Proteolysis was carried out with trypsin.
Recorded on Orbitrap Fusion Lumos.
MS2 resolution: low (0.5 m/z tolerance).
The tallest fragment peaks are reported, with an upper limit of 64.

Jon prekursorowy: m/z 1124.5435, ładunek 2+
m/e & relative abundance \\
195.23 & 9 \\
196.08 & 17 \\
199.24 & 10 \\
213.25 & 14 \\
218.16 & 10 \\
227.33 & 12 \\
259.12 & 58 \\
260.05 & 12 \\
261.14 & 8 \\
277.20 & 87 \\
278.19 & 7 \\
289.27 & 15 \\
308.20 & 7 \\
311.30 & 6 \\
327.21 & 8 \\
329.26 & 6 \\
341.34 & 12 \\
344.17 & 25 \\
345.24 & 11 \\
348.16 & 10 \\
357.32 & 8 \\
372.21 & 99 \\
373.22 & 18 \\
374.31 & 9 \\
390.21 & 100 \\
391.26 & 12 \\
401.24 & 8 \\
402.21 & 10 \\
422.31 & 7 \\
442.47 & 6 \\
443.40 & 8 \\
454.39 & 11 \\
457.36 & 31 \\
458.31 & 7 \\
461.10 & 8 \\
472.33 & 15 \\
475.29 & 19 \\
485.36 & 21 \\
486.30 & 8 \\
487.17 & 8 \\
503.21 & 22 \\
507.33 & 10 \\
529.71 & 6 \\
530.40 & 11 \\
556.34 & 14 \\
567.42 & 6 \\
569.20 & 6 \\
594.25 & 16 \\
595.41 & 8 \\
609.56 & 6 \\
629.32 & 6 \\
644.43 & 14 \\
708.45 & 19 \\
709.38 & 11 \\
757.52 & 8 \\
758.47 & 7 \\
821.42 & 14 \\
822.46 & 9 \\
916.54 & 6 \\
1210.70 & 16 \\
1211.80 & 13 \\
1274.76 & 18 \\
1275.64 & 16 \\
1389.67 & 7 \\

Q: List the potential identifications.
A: EM[+15.9949]LIADGIDPNELLNSMSAAK
ID confidence: 0.99

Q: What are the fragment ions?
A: {"b(3)": 390.21, "b(3)-H2O": 372.21, "b(2)": 277.20, "b(2)-H2O": 259.12, "b(4)": 503.21, "b(4)-H2O": 485.36, "a(4)": 475.29, "y(7)": 708.45, "y(12)": 1274.76, "b(3)-H2O iso1": 373.22, "y(6)": 594.25, "y(12) iso1": 1275.64, "y(3)": 289.27, "b(5)-H2O": 556.34, "y(8)": 821.42, "b(3) iso1": 391.26, "y(7) iso1": 709.38, "y(2)": 218.16, "y(5)": 507.33, "y(8) iso1": 822.46, "b(4)-H2O iso1": 486.30, "y(13)": 1389.67, "y(9)-H2O": 916.54}

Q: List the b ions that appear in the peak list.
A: b2, b3 and b4.

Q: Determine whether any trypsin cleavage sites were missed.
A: There are none.